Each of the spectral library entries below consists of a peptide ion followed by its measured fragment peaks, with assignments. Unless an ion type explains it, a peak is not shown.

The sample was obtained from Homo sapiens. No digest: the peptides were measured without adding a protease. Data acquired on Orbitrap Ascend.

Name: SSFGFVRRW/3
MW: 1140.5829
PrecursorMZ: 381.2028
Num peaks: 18
120.081 38 imm. F
147.077 10 a(2)
159.092 3 imm. W
175.072 3 b(2)
205.097 3 y(1)
308.688 2 y(4)²⁺
352.167 1 int FGF
361.199 2 y(2)
500.273 6 y(3)-NH3
599.342 11 y(4)-NH3
746.411 9 y(5)-NH3
763.438 4 y(5)
803.432 28 y(6)-NH3
820.458 48 y(6)
950.498 7 y(7)-NH3
967.526 100 y(7)
1036.547 8 y(8)-H2O
1054.559 61 y(8)
P(correct): 99%

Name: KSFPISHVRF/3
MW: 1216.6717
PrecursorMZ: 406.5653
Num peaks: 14
110.071 16 imm. H
120.081 34 imm. F
166.086 7 y(1)
304.176 8 y(2)-H2O
322.188 4 y(2)
421.256 12 y(3)
460.257 4 b(4)
558.316 24 y(4)
627.338 4 y(5)-H2O
628.321 3 y(5)-NH3
645.347 62 y(5)
758.430 15 y(6)
855.486 100 y(7)
1002.552 10 y(8)
P(correct): 99%

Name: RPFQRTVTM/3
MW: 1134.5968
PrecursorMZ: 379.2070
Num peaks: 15
120.081 40 imm. F
150.058 34 y(1)
237.136 5 b(2)-NH3
251.107 9 y(2)
254.162 16 b(2)
385.209 5 b(6)-NH3²⁺
529.289 4 b(4)
685.389 19 b(5)
758.443 38 a(6)
786.437 35 b(6)
857.510 66 a(7)
885.505 44 b(7)
958.557 100 a(8)
968.541 50 b(8)-H2O
986.553 49 b(8)
P(correct): 99%

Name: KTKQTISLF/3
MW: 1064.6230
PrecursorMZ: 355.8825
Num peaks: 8
120.081 100 imm. F
166.086 32 y(1)
230.151 3 b(2)
569.342 3 b(5)-H2O
587.352 6 b(5)
700.442 2 b(6)
769.459 3 b(7)-H2O
787.470 6 b(7)
P(correct): 99%